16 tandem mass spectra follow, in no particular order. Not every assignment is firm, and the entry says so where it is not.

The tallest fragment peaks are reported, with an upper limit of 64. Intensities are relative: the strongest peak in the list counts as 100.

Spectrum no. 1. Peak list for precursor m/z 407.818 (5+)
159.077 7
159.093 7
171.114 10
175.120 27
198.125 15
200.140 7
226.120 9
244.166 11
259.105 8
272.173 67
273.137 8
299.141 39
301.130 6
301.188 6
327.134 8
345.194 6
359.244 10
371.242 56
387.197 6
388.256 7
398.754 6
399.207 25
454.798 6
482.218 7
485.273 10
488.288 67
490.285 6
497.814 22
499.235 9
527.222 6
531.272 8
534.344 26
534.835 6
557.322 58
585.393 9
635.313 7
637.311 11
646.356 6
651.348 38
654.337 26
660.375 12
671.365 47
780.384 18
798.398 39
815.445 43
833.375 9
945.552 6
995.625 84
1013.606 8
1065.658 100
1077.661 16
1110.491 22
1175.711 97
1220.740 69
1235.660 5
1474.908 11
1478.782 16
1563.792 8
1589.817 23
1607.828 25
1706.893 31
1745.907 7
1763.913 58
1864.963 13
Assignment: GITGVEDKESWHGK[+57.0215]PLPK
Conf.: 0.15
Also possible: GITGVEDKESWH[+57.0215]GKPLPK (0.10); another sequence or form (0.75)
Assignments (top candidate): W immonium = 159.093, b2 = 171.114, y2 = 244.166, y10 = 1235.660, y12 = 1478.782, y13-H2O = 1589.817, y13 = 1607.828, y14 = 1706.893, y15-H2O = 1745.907, y15 = 1763.913, y16 = 1864.963

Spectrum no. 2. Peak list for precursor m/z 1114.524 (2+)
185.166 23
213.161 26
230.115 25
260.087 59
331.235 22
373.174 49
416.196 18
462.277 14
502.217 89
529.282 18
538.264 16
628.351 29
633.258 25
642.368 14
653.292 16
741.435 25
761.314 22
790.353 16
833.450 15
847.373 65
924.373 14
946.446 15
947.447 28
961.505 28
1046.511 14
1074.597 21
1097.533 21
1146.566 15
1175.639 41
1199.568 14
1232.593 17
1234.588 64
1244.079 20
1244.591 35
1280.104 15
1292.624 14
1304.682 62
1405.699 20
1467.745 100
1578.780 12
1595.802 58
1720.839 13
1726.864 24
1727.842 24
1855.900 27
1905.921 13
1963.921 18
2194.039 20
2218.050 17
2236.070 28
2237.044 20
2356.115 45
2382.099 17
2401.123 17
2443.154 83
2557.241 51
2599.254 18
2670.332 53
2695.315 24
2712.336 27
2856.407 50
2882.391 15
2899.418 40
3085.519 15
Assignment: [+57.0215]-SDLEMQYETLQEELMALK
Conf.: 0.60
Also possible: SD[+57.0215]LEMQYETLQEELMALK (0.10); another sequence or form (0.30)
Assignments (top candidate): b2 = 260.087, y3 = 331.235, b3 = 373.174, y4 = 462.277, b4 = 502.217, y9-NH3^2 = 529.282, b5 = 633.258, b6 = 761.314, y7 = 833.450, b7 = 924.373, y8 = 961.505, y9 = 1074.597, y10 = 1175.639, y11 = 1304.682, y12 = 1467.745, y13-NH3 = 1578.780, y13 = 1595.802, y14 = 1726.864, y15 = 1855.900

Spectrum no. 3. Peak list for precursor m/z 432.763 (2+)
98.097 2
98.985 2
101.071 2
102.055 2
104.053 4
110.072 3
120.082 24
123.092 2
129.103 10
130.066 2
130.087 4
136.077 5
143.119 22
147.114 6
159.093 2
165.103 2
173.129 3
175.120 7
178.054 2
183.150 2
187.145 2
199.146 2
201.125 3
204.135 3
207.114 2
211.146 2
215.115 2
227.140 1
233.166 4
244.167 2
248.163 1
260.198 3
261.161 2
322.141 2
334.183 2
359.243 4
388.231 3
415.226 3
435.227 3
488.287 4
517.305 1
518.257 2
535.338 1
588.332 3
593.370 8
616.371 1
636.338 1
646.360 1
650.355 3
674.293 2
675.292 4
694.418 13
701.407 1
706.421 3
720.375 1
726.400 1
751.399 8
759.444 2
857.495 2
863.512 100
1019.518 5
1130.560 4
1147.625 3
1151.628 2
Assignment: [+57.0215]-ITGYIIK
Conf.: 0.60
Also possible: another sequence or form (0.40)
Assignments: y1-H2O = 129.103, y1-NH3 = 130.087, Y immonium = 136.077, a1 = 143.119, y1 = 147.114, a2 = 244.167, y2 = 260.198, y5 = 593.370, y6 = 694.418

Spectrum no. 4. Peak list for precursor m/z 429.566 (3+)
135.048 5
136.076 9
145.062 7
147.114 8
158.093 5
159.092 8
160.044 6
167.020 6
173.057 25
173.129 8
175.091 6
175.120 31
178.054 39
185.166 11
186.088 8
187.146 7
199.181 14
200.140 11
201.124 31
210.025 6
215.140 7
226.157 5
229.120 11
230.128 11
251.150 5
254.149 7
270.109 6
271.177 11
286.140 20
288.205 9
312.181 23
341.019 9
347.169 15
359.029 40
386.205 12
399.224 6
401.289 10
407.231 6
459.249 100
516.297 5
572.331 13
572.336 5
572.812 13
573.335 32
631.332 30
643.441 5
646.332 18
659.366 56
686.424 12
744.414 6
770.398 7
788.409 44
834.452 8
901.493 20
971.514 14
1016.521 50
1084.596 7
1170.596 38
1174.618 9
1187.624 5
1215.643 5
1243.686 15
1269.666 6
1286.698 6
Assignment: [+43.0058]-VKDLESLFHR
Conf.: 0.65
Also possible: VK[+43.0058]DLESLFHR (0.20); another sequence or form (0.15)
Species: Homo sapiens
Assignments (top candidate): y1-NH3 = 158.093, internal SL-CO = 173.129, y1 = 175.120, internal SL = 201.124, internal DL = 229.120, y3^2 = 230.128, b2-NH3 = 254.149, b2 = 271.177, y2 = 312.181, b3 = 386.205, y3 = 459.249, y4 = 572.331, y9^2 = 572.812, y5 = 659.366, y6-H2O = 770.398, y6 = 788.409, y7 = 901.493, y8 = 1016.521, prec = 1286.698

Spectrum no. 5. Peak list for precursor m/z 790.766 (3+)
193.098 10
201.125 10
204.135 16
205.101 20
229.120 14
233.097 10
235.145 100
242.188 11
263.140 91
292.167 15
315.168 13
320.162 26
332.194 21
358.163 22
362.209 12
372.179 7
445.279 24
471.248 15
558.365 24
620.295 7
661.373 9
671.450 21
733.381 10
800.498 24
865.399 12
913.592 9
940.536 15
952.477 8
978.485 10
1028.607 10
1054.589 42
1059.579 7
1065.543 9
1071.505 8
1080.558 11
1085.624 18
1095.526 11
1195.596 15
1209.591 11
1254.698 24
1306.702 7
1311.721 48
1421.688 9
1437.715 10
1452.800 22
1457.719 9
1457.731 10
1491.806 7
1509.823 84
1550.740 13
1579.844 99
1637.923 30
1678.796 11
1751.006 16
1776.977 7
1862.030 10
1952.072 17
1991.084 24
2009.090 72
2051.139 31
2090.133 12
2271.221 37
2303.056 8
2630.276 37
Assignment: unidentified

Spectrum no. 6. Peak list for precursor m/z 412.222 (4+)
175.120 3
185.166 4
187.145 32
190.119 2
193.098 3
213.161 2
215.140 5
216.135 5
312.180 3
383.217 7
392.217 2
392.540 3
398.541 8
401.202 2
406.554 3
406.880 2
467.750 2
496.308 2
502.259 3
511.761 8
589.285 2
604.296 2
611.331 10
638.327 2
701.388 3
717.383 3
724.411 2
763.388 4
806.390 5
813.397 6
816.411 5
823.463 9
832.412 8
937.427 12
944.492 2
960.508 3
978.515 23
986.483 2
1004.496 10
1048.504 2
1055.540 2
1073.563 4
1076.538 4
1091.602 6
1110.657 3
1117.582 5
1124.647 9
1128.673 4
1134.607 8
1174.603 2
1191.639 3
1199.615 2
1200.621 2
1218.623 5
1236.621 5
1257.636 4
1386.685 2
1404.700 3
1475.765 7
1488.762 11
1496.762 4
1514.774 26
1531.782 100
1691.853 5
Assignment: RM[+15.9949]LSFQGLAELAHR picked at isotope +1
Conf.: 0.30
Also possible: another sequence or form (0.70)
Assignments: y1 = 175.120, y2 = 312.180, y3 = 383.217, b9-NH3^2 = 502.259, y13 = 1488.762

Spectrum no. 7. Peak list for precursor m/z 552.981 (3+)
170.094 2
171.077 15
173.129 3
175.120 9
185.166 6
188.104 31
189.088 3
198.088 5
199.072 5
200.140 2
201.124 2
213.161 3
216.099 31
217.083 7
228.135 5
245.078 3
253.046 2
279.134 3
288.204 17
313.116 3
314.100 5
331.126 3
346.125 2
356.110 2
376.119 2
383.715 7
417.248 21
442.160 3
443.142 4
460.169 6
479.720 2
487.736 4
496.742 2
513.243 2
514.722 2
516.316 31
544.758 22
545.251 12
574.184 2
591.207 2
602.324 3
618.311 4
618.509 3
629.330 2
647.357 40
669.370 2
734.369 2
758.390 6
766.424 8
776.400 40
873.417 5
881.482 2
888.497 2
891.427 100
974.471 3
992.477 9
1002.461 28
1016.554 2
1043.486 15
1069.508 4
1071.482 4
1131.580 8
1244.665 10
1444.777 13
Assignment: VLTVIN[+0.9840]QTQKENLR
Conf.: 0.75
Also possible: another sequence or form (0.25)
Assignments: y1 = 175.120, a2 = 185.166, b2 = 213.161, y2 = 288.204, y7 = 888.497, y8 = 1016.554, y9 = 1131.580, y10 = 1244.665, y12 = 1444.777

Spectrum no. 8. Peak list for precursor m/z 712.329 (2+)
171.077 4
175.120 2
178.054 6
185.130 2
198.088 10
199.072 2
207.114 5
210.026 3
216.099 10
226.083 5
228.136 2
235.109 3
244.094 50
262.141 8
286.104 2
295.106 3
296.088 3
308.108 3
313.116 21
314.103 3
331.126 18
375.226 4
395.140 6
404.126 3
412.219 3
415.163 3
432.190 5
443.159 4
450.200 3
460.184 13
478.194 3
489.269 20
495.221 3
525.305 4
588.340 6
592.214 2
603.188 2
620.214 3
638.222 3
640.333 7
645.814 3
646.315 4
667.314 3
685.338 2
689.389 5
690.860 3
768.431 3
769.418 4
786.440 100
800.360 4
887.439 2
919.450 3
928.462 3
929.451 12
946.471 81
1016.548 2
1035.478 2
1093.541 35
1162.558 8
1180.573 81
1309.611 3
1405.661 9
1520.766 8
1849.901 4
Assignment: N[+0.9840]QSFC[+57.0215]PTVNLDK
Conf.: 0.90
Also possible: NQ[+0.9840]SFC[+57.0215]PTVNLDK (0.05)
Mods: deamidation on N1 and carbamidomethylation on C5
Molecular formula: C60H94N16O22S
Species: Homo sapiens
Assignments (top candidate): internal SF-CO = 207.114, a2 = 216.099, b2-H2O = 226.083, internal NL = 228.136, internal SF = 235.109, b2 = 244.094, y2 = 262.141, internal FC[+57.0215] = 308.108, b3-H2O = 313.116, b3-NH3 = 314.103, b3 = 331.126, y3 = 375.226, internal SFC[+57.0215] = 395.140, internal PTVN = 412.219, a4 = 450.200, b4-H2O = 460.184, b4 = 478.194, y4 = 489.269, internal PTVNL = 525.305, y5 = 588.340, b5-H2O = 620.214, b5 = 638.222, internal PTVNLD = 640.333, y11-H2O^2 = 645.814, y11-H2O^2 isotope = 646.315, y6 = 689.389, y7-H2O = 768.431, y7-NH3 = 769.418, y7 = 786.440, y8-H2O = 928.462, y8-NH3 = 929.451, y8 = 946.471, y9 = 1093.541, y10-H2O = 1162.558, y10 = 1180.573

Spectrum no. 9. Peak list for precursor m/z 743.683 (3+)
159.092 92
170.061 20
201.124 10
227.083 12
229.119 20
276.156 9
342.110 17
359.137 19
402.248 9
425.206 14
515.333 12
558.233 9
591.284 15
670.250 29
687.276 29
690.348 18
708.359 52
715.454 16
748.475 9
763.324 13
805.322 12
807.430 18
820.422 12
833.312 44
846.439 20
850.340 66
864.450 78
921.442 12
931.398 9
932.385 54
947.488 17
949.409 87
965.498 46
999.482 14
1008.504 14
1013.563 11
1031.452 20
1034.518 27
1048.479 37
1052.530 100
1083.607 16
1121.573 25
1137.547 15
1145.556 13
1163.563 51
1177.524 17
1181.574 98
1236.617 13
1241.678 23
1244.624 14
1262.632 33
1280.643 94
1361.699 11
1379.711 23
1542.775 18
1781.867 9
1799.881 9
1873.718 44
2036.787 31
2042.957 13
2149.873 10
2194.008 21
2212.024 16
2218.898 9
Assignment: YFVQGMGYMPSASMTRLMR picked at isotope +3
Conf.: 0.15
Also possible: DGTTDVTRTMHFGTPTAYEK picked at isotope +1 (0.15); another sequence or form (0.70)
Assignments (top candidate): y6 = 807.430, y8-H2O = 947.488, y8 = 965.498, y9-H2O = 1034.518, y9 = 1052.530, y11-H2O = 1262.632, y11 = 1280.643

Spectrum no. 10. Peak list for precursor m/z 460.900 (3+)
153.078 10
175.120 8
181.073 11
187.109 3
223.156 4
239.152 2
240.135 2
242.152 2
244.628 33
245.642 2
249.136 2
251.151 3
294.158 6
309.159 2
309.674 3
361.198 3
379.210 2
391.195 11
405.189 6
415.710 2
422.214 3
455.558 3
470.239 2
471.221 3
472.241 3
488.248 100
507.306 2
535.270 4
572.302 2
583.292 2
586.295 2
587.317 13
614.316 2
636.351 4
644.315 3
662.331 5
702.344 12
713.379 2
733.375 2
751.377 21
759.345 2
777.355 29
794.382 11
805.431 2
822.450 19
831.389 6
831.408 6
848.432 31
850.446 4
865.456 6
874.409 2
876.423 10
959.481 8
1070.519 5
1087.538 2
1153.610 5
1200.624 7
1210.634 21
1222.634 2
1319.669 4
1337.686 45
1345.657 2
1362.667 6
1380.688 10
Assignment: [+43.0058]-HIQKEDVPSER
Conf.: 0.85
Also possible: another sequence or form (0.15)
Mods: carbamylation on the N-terminus
Molecular formula: C57H93N19O21
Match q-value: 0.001
Species: Bos taurus
Assignments: a1 = 153.078, y1 = 175.120, b1 = 181.073, internal IQ = 242.152, y4^2 = 244.628, b2 = 294.158, y3 = 391.195, b3-NH3 = 405.189, b3 = 422.214, y4-H2O = 470.239, y4-NH3 = 471.221, internal KEDV = 472.241, y4 = 488.248, y9-H2O^2 = 535.270, y5 = 587.317, b5-NH3 = 662.331, y6 = 702.344, b6-NH3 = 777.355, b6 = 794.382, y7 = 831.389, b7-NH3 = 876.423, y8 = 959.481, y9-NH3 = 1070.519, y9 = 1087.538, y10 = 1200.624, prec = 1380.688

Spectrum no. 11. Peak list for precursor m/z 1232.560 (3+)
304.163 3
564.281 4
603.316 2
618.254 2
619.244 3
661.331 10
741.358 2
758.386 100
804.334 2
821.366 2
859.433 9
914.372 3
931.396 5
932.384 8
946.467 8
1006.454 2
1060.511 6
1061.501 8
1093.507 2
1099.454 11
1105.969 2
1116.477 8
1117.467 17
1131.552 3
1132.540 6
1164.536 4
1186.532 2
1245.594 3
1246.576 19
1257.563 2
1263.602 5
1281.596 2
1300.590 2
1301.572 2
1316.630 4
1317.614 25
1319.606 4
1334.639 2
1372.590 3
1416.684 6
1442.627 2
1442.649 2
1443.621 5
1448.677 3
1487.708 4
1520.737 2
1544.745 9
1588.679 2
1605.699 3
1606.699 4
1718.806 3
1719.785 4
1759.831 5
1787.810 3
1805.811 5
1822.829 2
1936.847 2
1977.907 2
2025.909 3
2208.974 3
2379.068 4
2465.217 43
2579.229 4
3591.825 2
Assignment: GQPGNAYDGAGQPSAAYLSMSQGAVANAN[+0.9840]STPPPYER
Conf.: 0.50
Also possible: GQPGNAYDGAGQPSAAYLSMSQGAVAN[+0.9840]ANSTPPPYER (0.45)
Species: Homo sapiens
Assignments (top candidate): y2 = 304.163, y4 = 564.281, internal PSAAYL = 603.316, internal PGNAYD = 618.254, y5 = 661.331, y6-NH3 = 741.358, y6 = 758.386, y7 = 859.433, b10-NH3 = 914.372, b10 = 931.396, y8 = 946.467, y9 = 1061.501, b12-NH3 = 1099.454, b12 = 1116.477, y10 = 1132.540, y11 = 1246.576, y25-H2O^2 = 1281.596, y12-NH3 = 1300.590, y12 = 1317.614, y13 = 1416.684, b16 = 1442.627, y14 = 1487.708, y15 = 1544.745, b17-NH3 = 1588.679, b17 = 1605.699, b17 isotope = 1606.699, y17 = 1759.831, b19-H2O = 1787.810, b19 = 1805.811, b20 = 1936.847, y19 = 1977.907, b23 = 2208.974, b25 = 2379.068

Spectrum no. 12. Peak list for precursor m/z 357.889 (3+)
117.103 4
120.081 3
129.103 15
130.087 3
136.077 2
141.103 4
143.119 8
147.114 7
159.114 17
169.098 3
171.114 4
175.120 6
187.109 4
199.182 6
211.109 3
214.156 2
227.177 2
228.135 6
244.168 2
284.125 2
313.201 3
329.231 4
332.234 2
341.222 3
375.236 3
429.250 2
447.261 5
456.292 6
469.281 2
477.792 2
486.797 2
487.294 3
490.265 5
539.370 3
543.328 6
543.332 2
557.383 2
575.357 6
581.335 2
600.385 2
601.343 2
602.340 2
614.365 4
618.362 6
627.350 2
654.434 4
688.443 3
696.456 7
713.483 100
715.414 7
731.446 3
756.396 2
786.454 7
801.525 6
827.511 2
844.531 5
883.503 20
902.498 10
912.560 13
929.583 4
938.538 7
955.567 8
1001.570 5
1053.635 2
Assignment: LNIVSIGK[+43.0058]GK
Conf.: 0.40
Also possible: another sequence or form (0.60)
Assignments: y1-H2O = 129.103, y1-NH3 = 130.087, y1 = 147.114, y2-NH3 = 187.109, b2-NH3 = 211.109, b2 = 228.135, b3 = 341.222, y3 = 375.236, y6-H2O = 614.365, y7 = 731.446, y8-NH3 = 827.511, y8 = 844.531

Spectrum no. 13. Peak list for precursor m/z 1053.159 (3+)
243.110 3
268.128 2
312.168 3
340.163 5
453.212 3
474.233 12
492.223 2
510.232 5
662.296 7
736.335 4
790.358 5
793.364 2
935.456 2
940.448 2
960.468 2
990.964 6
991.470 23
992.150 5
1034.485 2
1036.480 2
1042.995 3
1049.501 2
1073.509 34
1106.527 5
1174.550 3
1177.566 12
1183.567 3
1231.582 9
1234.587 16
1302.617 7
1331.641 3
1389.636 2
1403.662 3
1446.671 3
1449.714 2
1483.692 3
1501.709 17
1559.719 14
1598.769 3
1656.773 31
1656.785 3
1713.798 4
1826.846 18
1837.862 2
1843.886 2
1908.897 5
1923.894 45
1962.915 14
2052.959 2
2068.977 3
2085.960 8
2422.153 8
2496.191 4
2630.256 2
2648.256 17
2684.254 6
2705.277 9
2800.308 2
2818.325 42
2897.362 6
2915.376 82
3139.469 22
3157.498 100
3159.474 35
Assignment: GGAGPP[+15.9949]GPEGGKGAAGPP[+15.9949]GP[+15.9949]P[+15.9949]GAAGTP[+15.9949]GLQGMP[+15.9949]GER
Conf.: 0.75
Also possible: another sequence or form (0.25)
Assignments: b4 = 243.110, internal GPP[+15.9949] = 268.128, a5 = 312.168, b5 = 340.163, b6 = 453.212, y4 = 474.233, b7-H2O = 492.223, b7 = 510.232, y6 = 662.296, b9 = 736.335, y7 = 790.358, y9 = 960.468, y21^2 = 990.964, y33^3 = 991.470, b26-NH3^2 = 1034.485, b26^2 = 1042.995, y10 = 1073.509, b14 = 1106.527, y11 = 1174.550, b15 = 1177.566, y12 = 1231.582, b16 = 1234.587, y13 = 1302.617, b17 = 1331.641, b19-H2O = 1483.692, b19 = 1501.709, y17 = 1656.773, y18 = 1713.798, y19 = 1826.846, b23-H2O = 1837.862, b24-H2O = 1908.897, y20 = 1923.894, y21-H2O = 1962.915, y27 = 2422.153, b30 = 2496.191, y29-H2O = 2630.256, y29 = 2648.256, b32 = 2684.254, y30 = 2705.277, y31-H2O = 2800.308, y31 = 2818.325, y32-H2O = 2897.362, y32 = 2915.376

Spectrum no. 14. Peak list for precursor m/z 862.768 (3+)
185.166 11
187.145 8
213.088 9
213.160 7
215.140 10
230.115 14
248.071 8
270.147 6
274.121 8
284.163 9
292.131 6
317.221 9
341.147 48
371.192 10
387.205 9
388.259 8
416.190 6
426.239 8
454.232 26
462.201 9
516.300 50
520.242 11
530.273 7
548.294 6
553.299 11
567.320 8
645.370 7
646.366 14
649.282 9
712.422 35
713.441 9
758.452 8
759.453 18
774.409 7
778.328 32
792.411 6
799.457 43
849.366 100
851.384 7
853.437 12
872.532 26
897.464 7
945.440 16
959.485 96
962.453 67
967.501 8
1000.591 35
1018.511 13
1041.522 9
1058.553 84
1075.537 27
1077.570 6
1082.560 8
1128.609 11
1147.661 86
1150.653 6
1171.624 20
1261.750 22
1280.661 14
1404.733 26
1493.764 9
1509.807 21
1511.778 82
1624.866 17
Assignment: [+57.0215]-FSLDEEAILPDQIVC[+57.0215]SPVPMLR
Conf.: 0.70
Also possible: another sequence or form (0.30)
Assignments: internal IV-CO = 185.166, internal PD = 213.088, internal IV = 213.160, internal C[+57.0215]S = 248.071, b2-H2O = 274.121, internal SPV = 284.163, b2 = 292.131, internal PDQ = 341.147, b3-H2O = 387.205, internal LPDQ = 454.232, y4 = 516.300, b4 = 520.242, internal PDQIV = 553.299, b5 = 649.282, y6 = 712.422, b6 = 778.328, y7 = 799.457, b7 = 849.366, y8 = 959.485, b8 = 962.453, y9-NH3 = 1041.522, y9 = 1058.553, b9 = 1075.537, y13-H2O = 1493.764, y13 = 1511.778, y14 = 1624.866

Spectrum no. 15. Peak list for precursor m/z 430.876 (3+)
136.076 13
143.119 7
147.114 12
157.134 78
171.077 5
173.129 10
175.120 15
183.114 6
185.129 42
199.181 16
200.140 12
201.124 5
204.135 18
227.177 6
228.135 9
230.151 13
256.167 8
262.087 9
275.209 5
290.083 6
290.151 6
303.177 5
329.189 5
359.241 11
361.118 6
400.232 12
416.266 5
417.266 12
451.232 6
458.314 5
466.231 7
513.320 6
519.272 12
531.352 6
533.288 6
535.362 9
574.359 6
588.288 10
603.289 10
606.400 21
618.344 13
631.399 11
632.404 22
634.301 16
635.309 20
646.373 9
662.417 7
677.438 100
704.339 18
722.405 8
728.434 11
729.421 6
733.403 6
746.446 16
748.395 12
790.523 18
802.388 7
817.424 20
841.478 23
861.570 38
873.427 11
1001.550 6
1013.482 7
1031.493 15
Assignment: C[+57.0215]EAIITHFN[+0.9840]GK
Conf.: 0.90
Mods: carbamidomethylation on C1 and deamidation on N9
Molecular formula: C56H87N15O18S
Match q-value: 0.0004
Species: Homo sapiens
Assignments: y1 = 147.114, y2 = 204.135, a2 = 262.087, b2 = 290.083, b3 = 361.118, y4 = 466.231, y5 = 603.289, y6 = 704.339, y7 = 817.424, y9 = 1001.550

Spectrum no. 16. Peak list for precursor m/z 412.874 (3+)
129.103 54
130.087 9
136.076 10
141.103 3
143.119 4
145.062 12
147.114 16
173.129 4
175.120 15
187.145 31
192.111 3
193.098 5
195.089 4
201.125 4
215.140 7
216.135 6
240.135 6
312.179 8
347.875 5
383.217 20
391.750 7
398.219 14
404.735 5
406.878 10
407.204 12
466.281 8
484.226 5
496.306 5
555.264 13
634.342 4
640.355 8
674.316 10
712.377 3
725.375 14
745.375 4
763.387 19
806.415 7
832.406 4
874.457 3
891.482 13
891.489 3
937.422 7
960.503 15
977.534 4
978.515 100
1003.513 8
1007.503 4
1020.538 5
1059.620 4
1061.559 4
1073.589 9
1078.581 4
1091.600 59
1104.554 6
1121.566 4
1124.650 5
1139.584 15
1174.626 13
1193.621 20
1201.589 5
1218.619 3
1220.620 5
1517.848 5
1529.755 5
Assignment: DTHK[+43.0058]SEIAHR
Conf.: 0.25
Also possible: [+43.0058]-DTHKSEIAHR (0.10); another sequence or form (0.65)
Assignments (top candidate): y1 = 175.120, y3^2 = 192.111, y2 = 312.179, y3 = 383.217, prec-NH3^3 = 407.204, y4 = 496.306, y6 = 712.377, y8-NH3 = 1003.513, y8 = 1020.538, y9-NH3 = 1104.554

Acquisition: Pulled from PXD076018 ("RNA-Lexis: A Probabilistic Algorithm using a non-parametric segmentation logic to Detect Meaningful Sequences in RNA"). The sample under study is from Homo sapiens. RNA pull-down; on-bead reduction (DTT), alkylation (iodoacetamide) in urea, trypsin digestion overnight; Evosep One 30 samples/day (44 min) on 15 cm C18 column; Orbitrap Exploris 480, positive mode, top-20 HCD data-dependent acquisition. The proteins underwent trypsin digestion. Tandem mass spectra were obtained on Orbitrap Exploris 480. The software merged each recognised isotope cluster into one peak at charge 1.